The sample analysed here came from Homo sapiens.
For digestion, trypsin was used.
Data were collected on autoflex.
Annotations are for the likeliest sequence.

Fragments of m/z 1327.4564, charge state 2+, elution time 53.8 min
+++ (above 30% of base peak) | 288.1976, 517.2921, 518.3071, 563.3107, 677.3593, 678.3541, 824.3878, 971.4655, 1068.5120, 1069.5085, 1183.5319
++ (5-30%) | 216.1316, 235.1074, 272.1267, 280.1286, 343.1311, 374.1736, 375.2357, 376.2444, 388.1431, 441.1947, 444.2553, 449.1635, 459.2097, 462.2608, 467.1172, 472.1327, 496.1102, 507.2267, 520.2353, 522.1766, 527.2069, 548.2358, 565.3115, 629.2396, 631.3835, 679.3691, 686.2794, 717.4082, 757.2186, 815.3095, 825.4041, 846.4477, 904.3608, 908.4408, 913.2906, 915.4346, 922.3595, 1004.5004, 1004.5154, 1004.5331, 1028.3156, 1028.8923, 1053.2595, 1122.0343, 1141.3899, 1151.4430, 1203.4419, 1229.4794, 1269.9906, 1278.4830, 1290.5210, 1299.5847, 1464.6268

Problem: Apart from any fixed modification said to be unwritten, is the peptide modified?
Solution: Yes, the peptide carries phosphorylation on S6, phosphorylation on S7 and oxidation on M16.

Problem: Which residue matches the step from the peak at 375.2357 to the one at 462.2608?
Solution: Measured gap 87.0251 versus residue mass 87.0320: a match to serine (S).

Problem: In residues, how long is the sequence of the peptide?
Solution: A total of 22 residues.

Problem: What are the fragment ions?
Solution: 272.1267 b3 | 288.1976 y2 | 375.2357 y3 | 444.2553 y4-H2O | 462.2608 y4 | 520.2353 a5 | 548.2358 b5 | 563.3107 y5 | 677.3593 y6 | 824.3878 y7 | 913.2906 b8-H3PO4 | 971.4655 y8 | 1004.5154 y9-CH4SO | 1028.3156 b9-H3PO4 | 1068.5120 y9 | 1183.5319 y10 | 1278.4830 parent-H3PO4++ | 1464.6268 y13-CH4SO

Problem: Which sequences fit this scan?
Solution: GVDFES[Phospho]S[Phospho]EDDDDDPFM[Oxidation]NTSSLR
Confidence: almost certain, 99%

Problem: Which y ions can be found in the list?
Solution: y2, y3, y4, y5, y6, y7, y8, y9 and y10.

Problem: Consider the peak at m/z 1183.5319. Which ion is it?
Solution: That's y10 at m/z 1183.5319, in other words the last 10 residues (DPFMNTSSLR), charge 1+.